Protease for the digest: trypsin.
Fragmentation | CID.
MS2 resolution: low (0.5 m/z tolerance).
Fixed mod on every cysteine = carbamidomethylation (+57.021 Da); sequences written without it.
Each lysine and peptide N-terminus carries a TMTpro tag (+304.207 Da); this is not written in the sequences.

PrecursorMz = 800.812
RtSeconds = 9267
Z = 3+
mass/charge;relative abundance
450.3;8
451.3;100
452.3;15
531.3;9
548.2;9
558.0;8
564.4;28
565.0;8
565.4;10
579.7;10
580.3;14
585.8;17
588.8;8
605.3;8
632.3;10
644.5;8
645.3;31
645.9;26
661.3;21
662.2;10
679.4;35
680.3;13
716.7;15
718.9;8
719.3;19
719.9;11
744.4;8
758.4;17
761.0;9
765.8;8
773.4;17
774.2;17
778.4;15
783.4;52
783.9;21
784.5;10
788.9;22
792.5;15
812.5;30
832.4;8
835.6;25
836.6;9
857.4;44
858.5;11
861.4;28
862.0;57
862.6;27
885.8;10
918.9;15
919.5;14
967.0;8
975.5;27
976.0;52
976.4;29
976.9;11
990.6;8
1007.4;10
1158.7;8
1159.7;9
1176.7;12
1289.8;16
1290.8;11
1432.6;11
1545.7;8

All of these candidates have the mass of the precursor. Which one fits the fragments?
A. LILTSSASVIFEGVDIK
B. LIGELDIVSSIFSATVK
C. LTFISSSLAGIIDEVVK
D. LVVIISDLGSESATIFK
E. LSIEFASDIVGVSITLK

LILTSSASVIFEGVDIK, listed as A. Per candidate, the matched b and y ions number 14 for A, 3 for B, 4 for C, 4 for D and 4 for E.

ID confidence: very strong
Assignments: y1 451.3, y1 13C 452.3, b2 531.3, y2 564.4, b9 2+ 588.8, b3 644.5, b10 2+ 645.3, y3 679.4, y3 13C 680.3, b11 2+ 718.9, y4 778.4, b12 2+ 783.4, b5 832.4, y5 835.6, y5 13C 836.6, b14 2+ 862.0, b15 2+ 918.9, b16 2+ 976.0, b7 990.6, b9-H2O 1158.7, b9 1176.7, b10 1289.8, b10 13C 1290.8